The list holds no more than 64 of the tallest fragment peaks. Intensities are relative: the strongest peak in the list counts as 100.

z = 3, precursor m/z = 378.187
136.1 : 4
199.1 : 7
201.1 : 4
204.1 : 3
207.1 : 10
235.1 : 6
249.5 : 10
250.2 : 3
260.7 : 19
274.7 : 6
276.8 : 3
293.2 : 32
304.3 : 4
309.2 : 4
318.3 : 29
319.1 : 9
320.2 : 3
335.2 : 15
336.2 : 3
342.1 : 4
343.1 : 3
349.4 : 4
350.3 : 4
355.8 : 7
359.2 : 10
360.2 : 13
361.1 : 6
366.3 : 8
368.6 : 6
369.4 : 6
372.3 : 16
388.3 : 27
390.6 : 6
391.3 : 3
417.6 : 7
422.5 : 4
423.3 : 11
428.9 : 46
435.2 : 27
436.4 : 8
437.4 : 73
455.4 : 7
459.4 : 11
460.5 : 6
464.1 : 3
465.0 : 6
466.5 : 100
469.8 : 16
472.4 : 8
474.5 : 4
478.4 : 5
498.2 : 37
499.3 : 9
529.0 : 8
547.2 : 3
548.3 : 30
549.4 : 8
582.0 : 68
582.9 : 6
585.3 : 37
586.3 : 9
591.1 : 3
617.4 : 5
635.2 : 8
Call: RYDISYMGK (confidence 0.99)
PTMs: none
Theoretical neutral mass: 1131.5383 Da
Explained intensity: 33%
Bonds covered: 5 of 8
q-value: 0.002
Measured neutral mass: 1131.539 Da
Residues the ladder does not order: R1-D3, G8-K9
Ion assignments:
136.1 Imm-Y
204.1 y_2
249.5 y_4++
293.2 y_5++
318.3 b_5++ or y_3-NH3
335.2 y_3
372.3 precursor-H2O+++
435.2 b_3
436.4 b_3 M+1
498.2 y_4
499.3 y_4 M+1
548.3 b_4
549.4 b_4 M+1
585.3 y_5
586.3 y_5 M+1
635.2 b_5

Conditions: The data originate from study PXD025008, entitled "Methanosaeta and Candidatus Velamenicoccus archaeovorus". The sample: run type: fraction series; organism: Methanosaeta and Candidatus Velamenicoccus archaeovorus (enrichment culture); material: cells; medium: methanogenic medium with limonene as carbon source; extract: 10 000 S pellet (10kS cells); fraction: gel slice 10. The peptides result from digestion with trypsin. The mass spectrometer used was LTQ Orbitrap Velos, with CID as the fragmentation method. Fragment masses are of low resolution, good to about 0.5 m/z.